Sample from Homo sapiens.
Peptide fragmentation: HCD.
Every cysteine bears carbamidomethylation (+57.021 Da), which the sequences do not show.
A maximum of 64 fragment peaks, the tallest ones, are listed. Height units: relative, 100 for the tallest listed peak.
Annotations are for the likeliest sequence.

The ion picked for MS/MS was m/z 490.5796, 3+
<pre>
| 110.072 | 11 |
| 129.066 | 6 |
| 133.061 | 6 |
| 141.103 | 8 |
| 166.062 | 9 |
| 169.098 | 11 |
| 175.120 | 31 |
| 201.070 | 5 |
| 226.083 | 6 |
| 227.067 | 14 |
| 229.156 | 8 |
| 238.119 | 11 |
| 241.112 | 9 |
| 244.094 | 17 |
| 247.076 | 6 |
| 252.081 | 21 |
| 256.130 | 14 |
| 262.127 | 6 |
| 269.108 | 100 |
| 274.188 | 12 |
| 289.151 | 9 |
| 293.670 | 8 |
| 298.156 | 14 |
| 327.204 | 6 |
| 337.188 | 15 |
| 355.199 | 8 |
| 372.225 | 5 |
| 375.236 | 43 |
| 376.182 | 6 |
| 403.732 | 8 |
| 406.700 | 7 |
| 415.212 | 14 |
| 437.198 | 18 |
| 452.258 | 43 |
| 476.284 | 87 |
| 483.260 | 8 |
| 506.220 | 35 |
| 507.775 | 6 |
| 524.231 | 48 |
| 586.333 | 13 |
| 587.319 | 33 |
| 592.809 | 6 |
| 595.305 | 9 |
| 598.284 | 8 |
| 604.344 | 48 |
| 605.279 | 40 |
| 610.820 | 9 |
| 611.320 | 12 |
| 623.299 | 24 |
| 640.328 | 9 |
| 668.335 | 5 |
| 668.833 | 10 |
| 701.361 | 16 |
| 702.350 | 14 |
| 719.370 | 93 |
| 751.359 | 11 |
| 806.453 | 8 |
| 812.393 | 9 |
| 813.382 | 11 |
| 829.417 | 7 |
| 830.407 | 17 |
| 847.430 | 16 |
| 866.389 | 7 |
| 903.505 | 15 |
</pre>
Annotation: y1 (175.120) | y2 (274.188) | y3 (375.236) | y4 (476.284) | y5 (604.344) | y6 (719.370) | y7 (847.430) | b2 (269.108) | b4 (437.198) | b5 (524.231) | b6 (623.299) | b7 (751.359) | b7^2+ (376.182) | b8 (866.389) | y5-18 (586.333) | y5-17 (587.319) | y5-18^2+ (293.670) | y6-18 (701.361) | y6-17 (702.350) | y7-18 (829.417) | y7-17 (830.407) | y7-18^2+ (415.212) | b5-18 (506.220) | a2 (241.112) | a6 (595.305) | int(PA-28) (141.103) | int(PA) (169.098) | int(PAS-18) (238.119) | int(QD) (244.094) | int(PAS) (256.130) | int(PASV) (355.199) | int(PASVQ) (483.260) | int(PASVQD) (598.284) | Imm-H (110.072)
Top candidate: MHPASVQDQTTVR
Certainty: almost certain, 99%
Other possibilities: none
Modified residues: none
Theoretical neutral mass: 1468.7093 Da
Precursor error: +5.2 ppm
Share of listed intensity explained: 71%
Source protein: RalBP1-associated Eps domain-containing protein 1 (REPS1, Q96D71)
Residues: 245-257
Taxon: Homo sapiens
Observed mass: 1468.717 Da
Order not shown by the fragments: M1-H2, P3-A4